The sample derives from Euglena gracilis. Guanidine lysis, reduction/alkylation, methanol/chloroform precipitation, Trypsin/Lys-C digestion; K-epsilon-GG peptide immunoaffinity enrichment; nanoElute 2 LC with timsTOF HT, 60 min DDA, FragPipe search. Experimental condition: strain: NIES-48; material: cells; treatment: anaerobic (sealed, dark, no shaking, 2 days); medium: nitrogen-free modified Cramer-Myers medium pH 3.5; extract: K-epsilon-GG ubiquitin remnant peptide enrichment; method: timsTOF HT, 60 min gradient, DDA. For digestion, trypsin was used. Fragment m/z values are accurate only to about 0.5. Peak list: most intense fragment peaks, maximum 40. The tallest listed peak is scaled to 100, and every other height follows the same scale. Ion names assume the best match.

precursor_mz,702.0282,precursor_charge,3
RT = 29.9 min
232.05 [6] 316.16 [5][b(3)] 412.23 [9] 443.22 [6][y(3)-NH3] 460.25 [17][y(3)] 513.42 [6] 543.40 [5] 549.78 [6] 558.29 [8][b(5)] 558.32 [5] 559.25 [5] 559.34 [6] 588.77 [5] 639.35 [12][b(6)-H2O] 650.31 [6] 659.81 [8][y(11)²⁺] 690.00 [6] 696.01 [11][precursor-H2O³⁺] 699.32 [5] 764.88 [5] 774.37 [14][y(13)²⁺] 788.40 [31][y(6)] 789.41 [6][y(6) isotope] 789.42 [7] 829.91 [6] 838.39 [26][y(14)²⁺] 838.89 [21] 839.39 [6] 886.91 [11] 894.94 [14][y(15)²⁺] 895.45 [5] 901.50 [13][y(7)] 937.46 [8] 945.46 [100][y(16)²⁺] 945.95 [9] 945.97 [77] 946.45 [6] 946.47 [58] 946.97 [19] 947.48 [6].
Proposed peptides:
1. TITLEVESNDTIDNVK[GG]AK (95%)
Modified residues: a diglycine remnant of ubiquitin on K16; Formula: C88H150N24O35; Calculated monoisotopic mass: 2103.0695 Da; Matched intensity: 46%; Cleavages seen: 8 of 17; Measured neutral mass: 2103.063 Da; Residues the ladder does not order: T1-I2, V6-E7, S8-T11, D13-V15, K16-K18